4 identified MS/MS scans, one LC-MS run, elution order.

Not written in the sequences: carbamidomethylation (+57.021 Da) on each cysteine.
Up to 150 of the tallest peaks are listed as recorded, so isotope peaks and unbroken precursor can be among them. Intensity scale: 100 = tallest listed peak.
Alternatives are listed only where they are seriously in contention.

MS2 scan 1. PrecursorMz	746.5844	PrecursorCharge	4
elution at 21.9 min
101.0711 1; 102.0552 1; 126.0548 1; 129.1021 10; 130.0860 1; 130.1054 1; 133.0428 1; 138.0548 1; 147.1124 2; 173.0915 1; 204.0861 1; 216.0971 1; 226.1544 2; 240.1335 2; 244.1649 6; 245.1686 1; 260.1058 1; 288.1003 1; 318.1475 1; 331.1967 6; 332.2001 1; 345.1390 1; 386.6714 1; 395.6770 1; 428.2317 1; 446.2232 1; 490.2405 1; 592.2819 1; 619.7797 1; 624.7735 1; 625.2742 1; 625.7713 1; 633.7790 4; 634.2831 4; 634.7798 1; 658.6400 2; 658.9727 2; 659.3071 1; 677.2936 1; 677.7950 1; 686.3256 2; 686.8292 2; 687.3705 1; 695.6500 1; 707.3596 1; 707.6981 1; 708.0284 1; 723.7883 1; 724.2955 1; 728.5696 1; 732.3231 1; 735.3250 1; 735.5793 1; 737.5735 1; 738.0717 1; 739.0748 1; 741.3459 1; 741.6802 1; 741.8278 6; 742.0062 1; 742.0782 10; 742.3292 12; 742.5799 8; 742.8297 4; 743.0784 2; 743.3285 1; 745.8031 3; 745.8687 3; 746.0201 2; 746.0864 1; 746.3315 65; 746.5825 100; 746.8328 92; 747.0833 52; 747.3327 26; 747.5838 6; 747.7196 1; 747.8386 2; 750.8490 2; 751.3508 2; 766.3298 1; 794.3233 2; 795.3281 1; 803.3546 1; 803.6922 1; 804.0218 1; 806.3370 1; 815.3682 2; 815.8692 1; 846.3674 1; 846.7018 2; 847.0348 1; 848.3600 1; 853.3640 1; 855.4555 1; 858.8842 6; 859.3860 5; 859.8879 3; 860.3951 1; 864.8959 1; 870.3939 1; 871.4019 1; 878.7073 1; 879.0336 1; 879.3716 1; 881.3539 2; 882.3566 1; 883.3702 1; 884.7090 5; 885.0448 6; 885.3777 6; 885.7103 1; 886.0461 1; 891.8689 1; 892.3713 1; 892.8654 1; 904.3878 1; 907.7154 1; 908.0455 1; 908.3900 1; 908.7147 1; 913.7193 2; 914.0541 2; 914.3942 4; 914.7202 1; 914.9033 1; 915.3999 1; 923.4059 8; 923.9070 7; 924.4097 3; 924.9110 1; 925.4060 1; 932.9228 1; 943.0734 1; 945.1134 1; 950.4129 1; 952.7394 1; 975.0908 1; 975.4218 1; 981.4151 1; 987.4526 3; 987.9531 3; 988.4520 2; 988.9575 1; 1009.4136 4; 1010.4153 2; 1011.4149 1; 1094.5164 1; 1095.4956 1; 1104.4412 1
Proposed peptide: RGFEGSCSQKESEEGNPVRGSEEDSPK via the M+1 peak
Probability: 0.90
Also possible: nothing close
Theoretical neutral mass: 2981.3057 Da
Share of listed intensity explained: 83%
Order taken from the database: R1-E4, G5-C7, G15-N16, P17-R19, G20-E22
Assigned peaks: 147.1124 -> y1; 244.1649 -> y2; 331.1967 -> y3; 446.2232 -> y4; 848.3600 -> y8; 686.3256 -> y13^2; 750.8490 -> y14^2; 815.3682 -> y15^2; 858.8842 -> y16^2; 923.4059 -> y17^2; 987.4526 -> y18^2; 658.6400 -> y18^3; 490.2405 -> b4; 794.3233 -> b7; 881.3539 -> b8; 1009.4136 -> b9; 633.7790 -> b11^2; 677.2936 -> b12^2; 806.3370 -> b14^2; 891.8689 -> b16^2; 803.3546 -> b22^3; 846.3674 -> b23^3; 884.7090 -> b24^3; 913.7193 -> b25^3; 129.1021 -> y1-H2O; 130.0860 -> y1-NH3; 226.1544 -> y2-H2O; 592.2819 -> y11-NH3^2; 742.3292 -> y14-NH3^2; 624.7735 -> b11-H2O^2; 981.4151 -> b18-NH3^2; 766.3298 -> a7; 853.3640 -> a8; 742.0782 -> precursor-NH3^4; 746.3315 -> precursor^4; 216.0971 -> SQ internal; 101.0711 -> Imm-Q; 102.0552 -> Imm-E; 133.0428 -> Imm-C(cam); 130.1054 -> y1-H2O 13C; 245.1686 -> y2 13C; 332.2001 -> y3 13C; 625.2742 -> b11-H2O^2 13C; 625.7713 -> b11-H2O^2 13C2; 634.2831 -> b11^2 13C; 634.7798 -> b11^2 13C2; 658.9727 -> y18^3 13C; 659.3071 -> y18^3 13C2; 677.7950 -> b12^2 13C; 686.8292 -> y13^2 13C; 742.8297 -> y14-NH3^2 13C; 743.3285 -> y14-NH3^2 13C2; 746.5825 -> precursor^4 13C; 746.8328 -> precursor^4 13C2; 747.0833 -> precursor^4 13C3; 751.3508 -> y14^2 13C; 795.3281 -> b7 13C; 803.6922 -> b22^3 13C; 804.0218 -> b22^3 13C2; 815.8692 -> y15^2 13C; 846.7018 -> b23^3 13C; 847.0348 -> b23^3 13C2; 859.3860 -> y16^2 13C; 859.8879 -> y16^2 13C2; 860.3951 -> y16^2 13C3; 882.3566 -> b8 13C; 885.0448 -> b24^3 13C; 885.3777 -> b24^3 13C2; 885.7103 -> b24^3 13C3; 892.3713 -> b16^2 13C; 892.8654 -> b16^2 13C2; 914.0541 -> b25^3 13C; 914.3942 -> b25^3 13C2; 923.9070 -> y17^2 13C; 924.4097 -> y17^2 13C2; 924.9110 -> y17^2 13C3; 987.9531 -> y18^2 13C; 988.4520 -> y18^2 13C2; 988.9575 -> y18^2 13C3; 1010.4153 -> b9 13C; 1011.4149 -> b9 13C2

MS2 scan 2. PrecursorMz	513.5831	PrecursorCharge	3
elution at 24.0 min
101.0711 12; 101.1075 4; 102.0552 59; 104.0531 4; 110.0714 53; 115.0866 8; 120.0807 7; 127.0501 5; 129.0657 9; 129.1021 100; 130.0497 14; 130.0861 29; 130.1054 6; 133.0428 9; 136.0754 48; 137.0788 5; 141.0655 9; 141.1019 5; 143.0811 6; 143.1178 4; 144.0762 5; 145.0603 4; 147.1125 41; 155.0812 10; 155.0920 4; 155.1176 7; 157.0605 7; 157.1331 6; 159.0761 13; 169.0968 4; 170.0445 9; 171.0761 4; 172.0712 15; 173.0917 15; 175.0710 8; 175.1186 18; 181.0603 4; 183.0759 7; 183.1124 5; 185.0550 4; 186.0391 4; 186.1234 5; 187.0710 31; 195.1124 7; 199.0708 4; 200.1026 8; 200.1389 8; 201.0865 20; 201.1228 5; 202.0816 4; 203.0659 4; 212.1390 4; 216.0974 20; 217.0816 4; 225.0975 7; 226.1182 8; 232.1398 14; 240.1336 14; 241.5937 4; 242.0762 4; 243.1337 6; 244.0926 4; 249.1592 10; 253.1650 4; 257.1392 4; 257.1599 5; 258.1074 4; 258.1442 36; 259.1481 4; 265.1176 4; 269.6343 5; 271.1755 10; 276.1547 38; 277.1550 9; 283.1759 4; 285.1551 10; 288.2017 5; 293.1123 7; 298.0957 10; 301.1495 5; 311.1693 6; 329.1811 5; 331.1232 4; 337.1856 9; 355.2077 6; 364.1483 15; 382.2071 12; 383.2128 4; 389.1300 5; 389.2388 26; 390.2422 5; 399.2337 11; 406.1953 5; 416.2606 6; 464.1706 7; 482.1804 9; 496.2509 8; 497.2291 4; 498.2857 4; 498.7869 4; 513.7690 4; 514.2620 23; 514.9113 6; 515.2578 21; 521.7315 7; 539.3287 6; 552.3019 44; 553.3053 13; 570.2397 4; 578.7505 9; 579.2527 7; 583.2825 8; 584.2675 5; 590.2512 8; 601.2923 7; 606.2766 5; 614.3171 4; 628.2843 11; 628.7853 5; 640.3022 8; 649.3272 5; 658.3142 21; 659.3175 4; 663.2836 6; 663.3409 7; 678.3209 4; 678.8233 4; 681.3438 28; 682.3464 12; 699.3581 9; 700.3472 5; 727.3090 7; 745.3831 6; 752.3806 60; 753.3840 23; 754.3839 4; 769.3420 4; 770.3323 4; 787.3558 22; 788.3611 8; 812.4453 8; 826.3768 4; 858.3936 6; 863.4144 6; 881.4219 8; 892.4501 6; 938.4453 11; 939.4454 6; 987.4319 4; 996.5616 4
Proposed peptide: KAAQN[Deamidated]SGEAEYIEK
Probability: 0.85
Also possible: KAAQ[Deamidated]NSGEAEYIEK (0.15)
Positional isomers that this scan does not fully resolve.
Theoretical neutral mass: 1537.7260 Da
Share of listed intensity explained: 52%
Order taken from the database: K1-A2, N5-S6
Assigned peaks (top candidate): 147.1125 -> y1; 276.1547 -> y2; 389.2388 -> y3; 552.3019 -> y4; 681.3438 -> y5; 752.3806 -> y6; 881.4219 -> y7; 938.4453 -> y8; 200.1389 -> b2; 271.1755 -> b3; 399.2337 -> b4; 601.2923 -> b6; 301.1495 -> b6^2; 658.3142 -> b7; 787.3558 -> b8; 858.3936 -> b9; 987.4319 -> b10; 129.1021 -> y1-H2O; 130.0861 -> y1-NH3; 258.1442 -> y2-H2O; 863.4144 -> y7-H2O; 183.1124 -> b2-NH3; 253.1650 -> b3-H2O; 382.2071 -> b4-NH3; 496.2509 -> b5-H2O; 497.2291 -> b5-NH3; 583.2825 -> b6-H2O; 584.2675 -> b6-NH3; 640.3022 -> b7-H2O; 769.3420 -> b8-H2O; 770.3323 -> b8-NH3; 101.1075 -> a1; 258.1074 -> GEA internal; 331.1232 -> QN[Deamidated]S internal; 364.1483 -> AEY internal; 389.1300 -> N[Deamidated]SGE internal; 406.1953 -> EYI internal; 101.0711 -> Imm-Q; 102.0552 -> Imm-E; 136.0754 -> Imm-Y; 130.1054 -> y1-H2O 13C; 137.0788 -> Imm-Y 13C; 259.1481 -> y2-H2O 13C; 277.1550 -> y2 13C; 383.2128 -> b4-NH3 13C; 390.2422 -> y3 13C; 553.3053 -> y4 13C; 659.3175 -> b7 13C; 682.3464 -> y5 13C; 753.3840 -> y6 13C; 754.3839 -> y6 13C2; 788.3611 -> b8 13C; 939.4454 -> y8 13C

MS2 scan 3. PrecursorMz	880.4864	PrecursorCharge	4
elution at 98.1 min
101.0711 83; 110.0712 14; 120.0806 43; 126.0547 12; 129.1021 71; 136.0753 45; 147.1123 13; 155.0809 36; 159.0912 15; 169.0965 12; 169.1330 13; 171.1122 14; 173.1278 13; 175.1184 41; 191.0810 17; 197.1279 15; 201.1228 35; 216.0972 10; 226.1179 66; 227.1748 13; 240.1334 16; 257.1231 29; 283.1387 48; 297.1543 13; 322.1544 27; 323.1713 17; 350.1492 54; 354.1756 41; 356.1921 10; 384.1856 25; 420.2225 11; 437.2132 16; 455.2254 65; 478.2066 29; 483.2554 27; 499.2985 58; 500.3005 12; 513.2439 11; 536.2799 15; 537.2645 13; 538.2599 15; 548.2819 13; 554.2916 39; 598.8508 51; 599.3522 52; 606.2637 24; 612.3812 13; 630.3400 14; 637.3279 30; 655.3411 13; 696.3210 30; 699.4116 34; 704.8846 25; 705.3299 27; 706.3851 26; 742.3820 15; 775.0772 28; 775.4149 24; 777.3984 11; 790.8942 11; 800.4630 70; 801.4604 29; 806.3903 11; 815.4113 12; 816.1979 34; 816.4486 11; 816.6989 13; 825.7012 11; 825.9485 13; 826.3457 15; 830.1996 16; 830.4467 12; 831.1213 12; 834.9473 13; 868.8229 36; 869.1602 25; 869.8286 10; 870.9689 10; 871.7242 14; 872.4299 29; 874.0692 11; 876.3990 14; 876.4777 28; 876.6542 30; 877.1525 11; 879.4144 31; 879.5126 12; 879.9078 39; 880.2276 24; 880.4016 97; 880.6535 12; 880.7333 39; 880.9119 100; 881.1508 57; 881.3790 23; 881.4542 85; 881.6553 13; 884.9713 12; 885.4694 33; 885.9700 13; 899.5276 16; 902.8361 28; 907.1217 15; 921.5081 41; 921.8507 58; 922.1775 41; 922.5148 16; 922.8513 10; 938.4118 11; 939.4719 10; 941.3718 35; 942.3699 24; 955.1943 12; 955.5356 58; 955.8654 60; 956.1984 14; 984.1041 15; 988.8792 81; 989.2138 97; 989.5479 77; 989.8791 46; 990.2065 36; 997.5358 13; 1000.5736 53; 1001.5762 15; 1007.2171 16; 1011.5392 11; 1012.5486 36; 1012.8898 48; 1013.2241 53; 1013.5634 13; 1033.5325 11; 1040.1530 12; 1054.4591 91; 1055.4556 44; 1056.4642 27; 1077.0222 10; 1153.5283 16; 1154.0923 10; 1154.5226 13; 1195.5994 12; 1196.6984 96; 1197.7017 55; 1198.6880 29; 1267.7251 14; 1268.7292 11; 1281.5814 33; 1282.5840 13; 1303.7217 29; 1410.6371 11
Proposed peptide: VTGPQATTGTPLVTMRPASQAGKAPVTVTSLPAGVR via the M+1 peak
Probability: 0.90
Also possible: nothing close
Theoretical neutral mass: 3516.9086 Da
Share of listed intensity explained: 49%
Order taken from the database: V1-T2, G3-Q5, G9-T10, P11-A21, G22-K23, P25-V26, P32-V35
Assigned peaks: 175.1184 -> y1; 499.2985 -> y5; 612.3812 -> y6; 699.4116 -> y7; 800.4630 -> y8; 899.5276 -> y9; 1000.5736 -> y10; 1196.6984 -> y12; 598.8508 -> y12^2; 1267.7251 -> y13; 868.8229 -> y26^3; 921.5081 -> y28^3; 955.1943 -> y29^3; 988.8792 -> y30^3; 1012.5486 -> y31^3; 830.1996 -> y34^4; 201.1228 -> b2; 483.2554 -> b5; 554.2916 -> b6; 655.3411 -> b7; 1033.5325 -> b21^2; 1007.2171 -> b31^3; 240.1334 -> b3-H2O; 536.2799 -> b6-H2O; 537.2645 -> b6-NH3; 637.3279 -> b7-H2O; 173.1278 -> a2; 880.2276 -> precursor^4; 226.1179 -> PAG internal; 257.1231 -> QAG internal; 283.1387 -> GPQ internal; 297.1543 -> PQA internal; 354.1756 -> GPQA internal; 384.1856 -> TGPQ internal; 455.2254 -> PASQA internal; 101.0711 -> Imm-Q; 500.3005 -> y5 13C; 599.3522 -> y12^2 13C; 801.4604 -> y8 13C; 830.4467 -> y34^4 13C; 869.1602 -> y26^3 13C; 921.8507 -> y28^3 13C; 922.1775 -> y28^3 13C2; 922.5148 -> y28^3 13C3; 955.5356 -> y29^3 13C; 955.8654 -> y29^3 13C2; 956.1984 -> y29^3 13C3; 989.2138 -> y30^3 13C; 989.5479 -> y30^3 13C2; 989.8791 -> y30^3 13C3; 1001.5762 -> y10 13C; 1012.8898 -> y31^3 13C; 1013.2241 -> y31^3 13C2; 1013.5634 -> y31^3 13C3; 1197.7017 -> y12 13C; 1268.7292 -> y13 13C

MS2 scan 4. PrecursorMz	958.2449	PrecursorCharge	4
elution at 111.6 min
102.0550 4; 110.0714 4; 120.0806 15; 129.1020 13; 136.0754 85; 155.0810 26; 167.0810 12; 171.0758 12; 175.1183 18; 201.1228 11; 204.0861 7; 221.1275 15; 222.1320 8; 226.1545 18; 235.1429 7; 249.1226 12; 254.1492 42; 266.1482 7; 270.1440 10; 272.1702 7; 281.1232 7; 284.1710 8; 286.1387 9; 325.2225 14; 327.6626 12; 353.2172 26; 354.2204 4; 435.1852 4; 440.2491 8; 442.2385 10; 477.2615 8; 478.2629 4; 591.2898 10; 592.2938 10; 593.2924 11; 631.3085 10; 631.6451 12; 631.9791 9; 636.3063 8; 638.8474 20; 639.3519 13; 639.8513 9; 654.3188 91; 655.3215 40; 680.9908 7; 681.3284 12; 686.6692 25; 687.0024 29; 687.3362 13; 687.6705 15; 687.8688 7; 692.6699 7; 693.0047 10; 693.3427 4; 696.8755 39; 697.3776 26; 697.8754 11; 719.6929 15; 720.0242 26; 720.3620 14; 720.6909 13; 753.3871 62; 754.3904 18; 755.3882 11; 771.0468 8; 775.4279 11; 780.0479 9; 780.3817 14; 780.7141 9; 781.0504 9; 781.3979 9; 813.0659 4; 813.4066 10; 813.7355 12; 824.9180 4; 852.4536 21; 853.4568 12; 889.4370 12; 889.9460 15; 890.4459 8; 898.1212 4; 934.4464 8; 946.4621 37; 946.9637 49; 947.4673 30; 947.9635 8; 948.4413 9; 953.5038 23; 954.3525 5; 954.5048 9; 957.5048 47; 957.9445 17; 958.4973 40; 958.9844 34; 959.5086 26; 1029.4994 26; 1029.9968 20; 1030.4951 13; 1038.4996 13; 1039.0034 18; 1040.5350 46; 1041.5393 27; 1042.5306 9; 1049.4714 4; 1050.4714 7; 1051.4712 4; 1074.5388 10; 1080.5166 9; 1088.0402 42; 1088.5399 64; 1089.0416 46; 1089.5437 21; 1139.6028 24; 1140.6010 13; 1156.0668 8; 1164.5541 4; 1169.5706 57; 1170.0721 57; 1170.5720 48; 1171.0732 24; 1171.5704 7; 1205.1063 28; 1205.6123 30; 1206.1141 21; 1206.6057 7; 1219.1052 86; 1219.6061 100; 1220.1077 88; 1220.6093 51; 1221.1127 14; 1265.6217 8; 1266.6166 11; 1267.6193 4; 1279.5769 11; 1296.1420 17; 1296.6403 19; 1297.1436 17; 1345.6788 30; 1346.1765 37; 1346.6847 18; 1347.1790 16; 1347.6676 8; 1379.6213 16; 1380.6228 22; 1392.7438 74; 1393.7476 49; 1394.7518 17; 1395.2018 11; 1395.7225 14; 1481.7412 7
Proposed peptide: IRRPHDYQPLPGMSENPSVYVPGVVSTVVPDSAHK via the M+1 peak
Probability: 0.90
Also possible: nothing close
Theoretical neutral mass: 3827.9417 Da
Share of listed intensity explained: 73%
Order taken from the database: I1-P4, H5-D6, Y7-L10, P11-M13, P17-S18, P22-G23, P30-D31, S32-A33, H34-K35
Assigned peaks: 284.1710 -> y2; 442.2385 -> y4; 654.3188 -> y6; 327.6626 -> y6^2; 753.3871 -> y7; 852.4536 -> y8; 953.5038 -> y9; 1040.5350 -> y10; 1139.6028 -> y11; 1392.7438 -> y14; 696.8755 -> y14^2; 175.1183 -> b4^3; 775.4279 -> b6; 638.8474 -> b10^2; 781.3979 -> b13^2; 824.9180 -> b14^2; 889.4370 -> b15^2; 593.2924 -> b15^3; 946.4621 -> b16^2; 631.3085 -> b16^3; 1038.4996 -> b18^2; 692.6699 -> b18^3; 1088.0402 -> b19^2; 1169.5706 -> b20^2; 780.0479 -> b20^3; 1219.1052 -> b21^2; 813.0659 -> b21^3; 1296.1420 -> b23^2; 1345.6788 -> b24^2; 1395.2018 -> b25^2; 129.1020 -> y1-H2O; 636.3063 -> y6-H2O; 687.8688 -> y14-H2O^2; 1029.4994 -> b18-H2O^2; 155.0810 -> PG internal; 201.1228 -> TV internal; 254.1492 -> VPG internal; 353.2172 -> VPGV internal; 440.2491 -> PGVVS internal; 102.0550 -> Imm-E; 110.0714 -> Imm-H; 136.0754 -> Imm-Y; 354.2204 -> VPGV internal 13C; 631.6451 -> b16^3 13C; 631.9791 -> b16^3 13C2; 639.3519 -> b10^2 13C; 639.8513 -> b10^2 13C2; 655.3215 -> y6 13C; 693.0047 -> b18^3 13C; 693.3427 -> b18^3 13C2; 697.3776 -> y14^2 13C; 697.8754 -> y14^2 13C2; 754.3904 -> y7 13C; 755.3882 -> y7 13C2; 780.3817 -> b20^3 13C; 780.7141 -> b20^3 13C2; 781.0504 -> b20^3 13C3; 813.4066 -> b21^3 13C; 813.7355 -> b21^3 13C2; 853.4568 -> y8 13C; 889.9460 -> b15^2 13C; 890.4459 -> b15^2 13C2; 946.9637 -> b16^2 13C; 947.4673 -> b16^2 13C2; 947.9635 -> b16^2 13C3; 954.5048 -> y9 13C; 1029.9968 -> b18-H2O^2 13C; 1030.4951 -> b18-H2O^2 13C2; 1039.0034 -> b18^2 13C; 1041.5393 -> y10 13C; 1088.5399 -> b19^2 13C; 1089.0416 -> b19^2 13C2; 1089.5437 -> b19^2 13C3; 1140.6010 -> y11 13C; 1170.0721 -> b20^2 13C; 1170.5720 -> b20^2 13C2; 1171.0732 -> b20^2 13C3; 1219.6061 -> b21^2 13C; 1220.1077 -> b21^2 13C2; 1220.6093 -> b21^2 13C3; 1296.6403 -> b23^2 13C; 1297.1436 -> b23^2 13C2; 1346.1765 -> b24^2 13C; 1346.6847 -> b24^2 13C2; 1347.1790 -> b24^2 13C3; 1393.7476 -> y14 13C; 1394.7518 -> y14 13C2

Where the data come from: Species sampled: Homo sapiens. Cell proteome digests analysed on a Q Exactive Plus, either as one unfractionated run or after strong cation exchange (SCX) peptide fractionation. Enzyme used for proteolysis: trypsin. The data were collected using HCD fragmentation.